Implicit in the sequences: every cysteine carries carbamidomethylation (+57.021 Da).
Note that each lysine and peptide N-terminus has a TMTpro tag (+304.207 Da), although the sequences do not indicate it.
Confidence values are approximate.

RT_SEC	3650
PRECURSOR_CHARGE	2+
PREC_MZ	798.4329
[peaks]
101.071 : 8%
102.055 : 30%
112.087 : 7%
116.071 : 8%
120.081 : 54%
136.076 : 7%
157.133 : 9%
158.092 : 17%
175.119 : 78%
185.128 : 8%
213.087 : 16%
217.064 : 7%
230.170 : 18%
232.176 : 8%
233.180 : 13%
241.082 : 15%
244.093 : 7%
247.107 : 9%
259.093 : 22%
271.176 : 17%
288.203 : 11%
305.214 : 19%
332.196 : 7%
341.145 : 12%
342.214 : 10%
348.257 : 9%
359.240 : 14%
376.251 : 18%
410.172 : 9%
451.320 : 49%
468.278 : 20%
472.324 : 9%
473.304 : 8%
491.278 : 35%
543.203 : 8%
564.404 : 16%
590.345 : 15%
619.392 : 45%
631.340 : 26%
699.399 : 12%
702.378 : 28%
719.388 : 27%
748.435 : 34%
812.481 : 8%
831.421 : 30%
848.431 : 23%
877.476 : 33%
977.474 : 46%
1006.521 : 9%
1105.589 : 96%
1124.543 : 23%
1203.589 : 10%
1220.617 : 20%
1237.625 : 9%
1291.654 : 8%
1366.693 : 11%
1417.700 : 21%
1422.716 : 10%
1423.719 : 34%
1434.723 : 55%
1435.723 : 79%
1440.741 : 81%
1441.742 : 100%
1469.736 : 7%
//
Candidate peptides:
  ADVEEEFLALR (confidence 99%)
Modifications: only the fixed ones
Elemental formula: C65[13C]7H115N15[15N]2O23
Mass error: -0.9 ppm
Cleavages seen: 10 of 10
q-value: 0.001
Protein match: Proliferation marker protein Ki-67 (MKI67, P46013)
Species: Homo sapiens
Observed mass: 1594.851 Da
Order not fixed by the main ion series: none
Assigned peaks: imm(E) = 102.055 | imm(R-NH3) = 112.087 | imm(F) = 120.081 | int(LA-CO) = 157.133 | y1-NH3 = 158.092 | y1 = 175.119 | int(LA) = 185.128 | int(EE-H2O) = 241.082 | int(EE) = 259.093 | y2-NH3 = 271.176 | y2 = 288.203 | intact tag = 305.214 | int(FLA) = 332.196 | y3-NH3 = 342.214 | a1 = 348.257 | y3 = 359.240 | b1 = 376.251 | y4 = 472.324 | b2 = 491.278 | b3 = 590.345 | y5 = 619.392 | b4 = 719.388 | y6 = 748.435 | b5 = 848.431 | y7 = 877.476 | b6 = 977.474 | y8 = 1006.521 | y9 = 1105.589 | b7 = 1124.543 | y10-NH3 = 1203.589 | y10 = 1220.617 | b8 = 1237.625

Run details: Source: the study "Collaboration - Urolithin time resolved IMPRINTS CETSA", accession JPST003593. Material from Homo sapiens was analysed. Protein digestion was performed with trypsin. Instrument: Q Exactive; fragmentation: HCD.